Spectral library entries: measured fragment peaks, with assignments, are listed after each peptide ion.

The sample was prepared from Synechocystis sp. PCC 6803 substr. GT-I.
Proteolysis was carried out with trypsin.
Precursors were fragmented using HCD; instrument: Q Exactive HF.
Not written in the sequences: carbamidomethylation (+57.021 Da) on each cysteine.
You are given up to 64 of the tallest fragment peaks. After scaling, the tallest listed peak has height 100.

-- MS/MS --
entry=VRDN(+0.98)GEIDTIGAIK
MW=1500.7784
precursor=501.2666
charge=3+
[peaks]
120.081, int 2 <b2-NH3^2+>
129.102, int 6 <y1-H2O>
130.050, int 2
130.086, int 5 <y1-NH3>
136.076, int 5
147.113, int 14 <y1>
157.134, int 2
175.119, int 2
187.071, int 3 <GE internal>
187.144, int 5 <TI-CO internal>
189.088, int 4 <DT-CO internal>
197.129, int 4 <TI-H2O internal>
199.072, int 2 <DT-H2O internal>
199.181, int 3
201.124, int 2 <ID-CO internal>
210.015, int 1
210.027, int 7
215.139, int 3 <TI internal>
217.082, int 5 <DT internal>
229.119, int 7 <ID internal>
239.150, int 4 <b2-NH3>
242.150, int 5 <IGA internal>
249.160, int 2
256.177, int 4 <b2>
260.197, int 9 <y2>
284.161, int 2
312.155, int 3
322.654, int 3
327.239, int 2
331.234, int 4 <y3>
336.651, int 6 <b6^2+>
343.198, int 4 <TIGA internal>
350.206, int 2 <y7-H2O^2+>
370.191, int 5
371.203, int 3 <b3>
379.196, int 3
387.187, int 3 <DTIG internal>
388.256, int 32 <y4>
389.214, int 4
406.751, int 2 <y8-H2O^2+>
440.215, int 5
458.226, int 7
486.231, int 21 <b4>
515.258, int 2 <a5>
519.252, int 3
543.252, int 19 <b5>
553.298, int 3
571.309, int 2
573.228, int 3
602.388, int 25 <y6>
618.321, int 4
644.299, int 15 <a6>
654.285, int 3 <b6-H2O>
672.295, int 100 <b6>
699.404, int 14 <y7-H2O>
717.415, int 51 <y7>
757.383, int 4 <a7>
772.396, int 4
785.381, int 8 <b7>
812.491, int 3 <y8-H2O>
830.497, int 6 <y8>
900.406, int 9 <b8>
983.439, int 4 <b9-H2O>
1001.455, int 5 <b9>
Certainty: 99%

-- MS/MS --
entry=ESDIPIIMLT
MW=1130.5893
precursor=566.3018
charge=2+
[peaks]
80.055, int 6
86.061, int 3
86.097, int 100 <imm. L/I>
87.045, int 8
88.040, int 6 <imm. D>
88.839, int 1
89.060, int 22
101.072, int 1
102.055, int 3 <a1>
102.068, int 8
104.053, int 24 <imm. M>
112.112, int 2
117.092, int 2
120.066, int 12 <y1>
120.081, int 4
124.081, int 6
133.086, int 15
136.076, int 2
147.113, int 2
159.092, int 2
164.282, int 1
171.077, int 2
177.112, int 6
178.054, int 6
183.150, int 10 <IP-CO internal>
185.165, int 6
201.124, int 3
211.144, int 13 <IP internal>
215.140, int 5 <y2-H2O>
217.083, int 2 <b2>
217.137, int 10 <IM-CO internal>
233.150, int 8 <y2>
245.132, int 11 <IM internal>
314.098, int 6 <b3-H2O>
324.228, int 20 <IPI internal>
332.109, int 6 <b3>
385.210, int 1
399.188, int 7
417.197, int 2 <a4>
427.274, int 3
445.195, int 5 <b4>
453.271, int 2
455.270, int 8 <PIIM internal>
540.361, int 2
542.249, int 3 <b5>
549.248, int 1
568.353, int 2 <PIIML internal>
573.361, int 3
576.238, int 2
584.310, int 2
588.162, int 1
637.320, int 3 <b6-H2O>
655.330, int 10 <b6>
669.397, int 2 <y6-H2O>
683.323, int 2
683.391, int 3
686.447, int 2
697.388, int 2
750.409, int 1 <b7-H2O>
757.486, int 4
768.415, int 6 <b7>
786.371, int 7
899.460, int 2 <b8>
927.586, int 2
Certainty: 99%

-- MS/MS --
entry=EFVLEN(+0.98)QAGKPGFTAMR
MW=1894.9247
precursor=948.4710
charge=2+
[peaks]
175.119, int 9 <y1>
204.135, int 5
213.160, int 6 <VL internal>
217.082, int 7
243.134, int 10 <LE internal>
244.092, int 4 <N(+0.98)Q internal>
249.123, int 13 <a2>
259.108, int 6 <b2-H2O>
276.134, int 10
277.118, int 42 <b2>
294.148, int 9
300.155, int 5
330.181, int 6
341.193, int 12
358.178, int 15 <b3-H2O>
364.150, int 5
376.187, int 42 <b3>
381.178, int 4
407.232, int 11
413.239, int 4
471.263, int 6 <b4-H2O>
478.244, int 7 <y4>
486.220, int 5 <LEN(+0.98)Q internal>
489.271, int 11 <b4>
525.315, int 5
536.275, int 6
542.282, int 12
573.296, int 9 <y11-H2O^2+>
573.792, int 9 <y11-NH3^2+>
582.303, int 20 <y11^2+>
600.307, int 4 <b5-H2O>
618.313, int 6 <b5>
639.817, int 22 <y12^2+>
649.358, int 5
655.365, int 7
682.334, int 4 <y6>
704.338, int 12 <y13^2+>
733.339, int 5 <b6>
740.367, int 4
760.880, int 28 <y14^2+>
779.387, int 100 <y7>
803.405, int 7
810.415, int 14 <y15^2+>
861.409, int 6
884.510, int 71
907.482, int 7 <y8>
916.490, int 6
939.463, int 27 <prec-H2O^2+>
964.504, int 33 <y9>
1035.541, int 38 <y10>
1074.559, int 12
1081.500, int 9
1145.595, int 11 <y11-H2O>
1163.599, int 40 <y11>
1180.572, int 4
1260.621, int 8 <y12-H2O>
1261.609, int 7 <y12-NH3>
1278.627, int 57 <y12>
1317.644, int 11
1389.663, int 5 <y13-H2O>
1404.679, int 18
1407.669, int 38 <y13>
1479.721, int 4
1520.753, int 18 <y14>
Certainty: 99%

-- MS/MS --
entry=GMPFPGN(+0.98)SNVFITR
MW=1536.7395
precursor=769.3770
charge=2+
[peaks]
113.071, int 7
115.087, int 7
120.081, int 10 <imm. F>
127.087, int 1 <PG-CO internal>
136.076, int 4
147.076, int 2
147.113, int 1
155.082, int 6 <PG internal>
161.074, int 6 <a2>
175.119, int 4 <y1>
189.069, int 5 <b2>
210.025, int 2
217.134, int 62 <PF-CO internal>
232.140, int 1
233.165, int 4 <FI-CO internal>
244.093, int 2
245.129, int 27 <PF internal>
261.119, int 2
261.160, int 2 <FI internal>
263.122, int 1
270.109, int 4 <PGN(+0.98) internal>
276.167, int 4 <y2>
286.122, int 16 <b3>
291.116, int 2
301.115, int 1
302.150, int 3 <FPG internal>
357.140, int 2 <PGN(+0.98)S internal>
389.251, int 3 <y3>
405.196, int 4 <a4>
433.190, int 3 <b4>
536.320, int 8 <y4>
544.280, int 3 <y10-H2O^2+>
553.286, int 92 <y10^2+>
570.252, int 2 <PGN(+0.98)SNV internal>
587.770, int 2
626.820, int 10 <y11^2+>
635.389, int 2 <y5>
653.256, int 2
675.346, int 5 <y12^2+>
726.377, int 2
749.430, int 4 <y6>
752.472, int 3
764.464, int 1
766.341, int 1
836.462, int 21 <y7>
873.444, int 1
874.449, int 2
917.466, int 1
929.401, int 1
933.496, int 2
934.477, int 1
951.490, int 21 <y8>
974.498, int 1
975.498, int 3
1008.511, int 20 <y9>
1045.540, int 1
1046.532, int 2
1087.554, int 3 <y10-H2O>
1105.564, int 100 <y10>
1161.563, int 1
1174.525, int 1
1252.634, int 8 <y11>
1276.589, int 4
1349.685, int 6 <y12>
Certainty: 99%